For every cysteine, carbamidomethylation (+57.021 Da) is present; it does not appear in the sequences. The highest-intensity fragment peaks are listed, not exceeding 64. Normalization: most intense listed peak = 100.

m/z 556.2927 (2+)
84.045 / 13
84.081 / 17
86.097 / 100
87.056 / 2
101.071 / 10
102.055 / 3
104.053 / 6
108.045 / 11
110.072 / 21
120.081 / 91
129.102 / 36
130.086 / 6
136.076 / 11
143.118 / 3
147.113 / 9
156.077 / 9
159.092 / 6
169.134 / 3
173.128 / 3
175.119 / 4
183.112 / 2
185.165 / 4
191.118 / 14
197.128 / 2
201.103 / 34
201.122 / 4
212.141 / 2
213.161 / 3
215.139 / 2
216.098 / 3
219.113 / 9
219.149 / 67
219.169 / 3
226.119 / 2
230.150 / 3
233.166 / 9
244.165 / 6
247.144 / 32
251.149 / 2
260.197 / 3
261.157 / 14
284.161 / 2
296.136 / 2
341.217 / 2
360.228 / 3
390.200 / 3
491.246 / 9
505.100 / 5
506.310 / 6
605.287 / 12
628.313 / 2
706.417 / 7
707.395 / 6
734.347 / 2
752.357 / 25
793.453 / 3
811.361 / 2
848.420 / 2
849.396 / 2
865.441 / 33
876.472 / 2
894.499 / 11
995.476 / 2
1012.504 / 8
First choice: VFLFNTENK
Match probability: 99%
Alternative assignments: none close
Modifications: none | Monoisotopic mass: 1110.5710 Da | Error: -0.1 ppm | Explained intensity: 67% | Organism: Homo sapiens | Residues whose order the peaks leave open: none
Explained peaks: y1 (147.113) | y2 (261.157) | y3 (390.200) | y4 (491.246) | y5 (605.287) | y6 (752.357) | y7 (865.441) | y8 (1012.504) | b2 (247.144) | b3 (360.228) | y1-H2O (129.102) | y1-NH3 (130.086) | y6-H2O (734.347) | y7-NH3 (848.420) | y8-NH3 (995.476) | a2 (219.149) | int. NT (216.098) | immonium E-H2O (84.045) | immonium K-NH3 (84.081) | immonium L/I (86.097) | immonium N (87.056) | immonium E (102.055) | immonium F (120.081)

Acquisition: Species of origin: Homo sapiens. Conditions of this sample: run type: fraction series; strain: Hep3B; material: cells; health: hepatocellular carcinoma; method: Q Exactive, data-dependent LC-MS/MS; fraction: fraction 15. Fragmentation method: HCD.